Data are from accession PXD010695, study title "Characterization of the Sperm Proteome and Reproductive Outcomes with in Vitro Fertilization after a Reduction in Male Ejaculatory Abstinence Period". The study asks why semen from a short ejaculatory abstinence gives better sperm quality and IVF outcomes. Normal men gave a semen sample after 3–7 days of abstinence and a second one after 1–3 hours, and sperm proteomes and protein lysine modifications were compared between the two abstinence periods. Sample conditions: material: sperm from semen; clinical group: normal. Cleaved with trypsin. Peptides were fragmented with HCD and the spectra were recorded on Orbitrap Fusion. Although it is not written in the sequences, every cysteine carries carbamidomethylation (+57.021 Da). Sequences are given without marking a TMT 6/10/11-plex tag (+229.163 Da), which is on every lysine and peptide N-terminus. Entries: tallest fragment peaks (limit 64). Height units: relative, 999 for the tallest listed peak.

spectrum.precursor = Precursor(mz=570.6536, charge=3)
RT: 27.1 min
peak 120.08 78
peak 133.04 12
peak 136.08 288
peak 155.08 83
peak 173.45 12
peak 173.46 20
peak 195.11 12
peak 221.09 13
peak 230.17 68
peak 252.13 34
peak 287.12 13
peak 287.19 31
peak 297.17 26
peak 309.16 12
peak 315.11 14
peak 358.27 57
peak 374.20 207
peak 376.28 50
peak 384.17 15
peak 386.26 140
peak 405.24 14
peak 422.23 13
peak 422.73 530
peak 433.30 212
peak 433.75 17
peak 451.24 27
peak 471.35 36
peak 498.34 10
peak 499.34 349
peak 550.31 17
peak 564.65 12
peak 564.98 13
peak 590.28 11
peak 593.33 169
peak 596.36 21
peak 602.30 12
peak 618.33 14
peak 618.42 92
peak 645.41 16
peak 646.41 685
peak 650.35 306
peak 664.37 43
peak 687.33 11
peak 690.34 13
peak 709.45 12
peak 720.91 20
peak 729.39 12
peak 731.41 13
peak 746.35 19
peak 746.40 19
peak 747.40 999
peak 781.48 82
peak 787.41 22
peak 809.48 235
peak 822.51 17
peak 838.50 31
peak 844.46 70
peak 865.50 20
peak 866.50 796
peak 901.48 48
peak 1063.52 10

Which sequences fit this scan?
  GVLFYGPPGCGK	almost certain

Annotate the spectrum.
376.28 → y1 +K
433.30 → y2 +G
593.33 → y3 +C
297.17 → y3^2
650.35 → y4 +G
747.40 → y5 +P
374.20 → y5^2
844.46 → y6 +P
422.73 → y6^2
901.48 → y7 +G
451.24 → y7^2
287.19 → b1 +G
386.26 → b2 +V
499.34 → b3 +L
646.41 → b4 +F
809.48 → b5 +Y
866.50 → b6 +G
358.27 → a2
471.35 → a3
618.42 → a4
781.48 → a5
838.50 → a6
564.65 → prec-18^3
564.98 → prec-17^3
155.08 → internal-GP
195.11 → internal-PP
221.09 → internal-YG
252.13 → internal-GPP
309.16 → internal-GPPG
315.11 → internal-PGC
120.08 → imm F
133.04 → imm C(cam)
136.08 → imm Y
230.17 → intact tag

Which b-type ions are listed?
b1, b2, b3, b4, b5 and b6.

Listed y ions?
y1, y2, y3, y4, y5, y6 and y7.

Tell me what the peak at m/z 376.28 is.
m/z 376.28 is due to y1, that is, the last residue (K), charge 1+.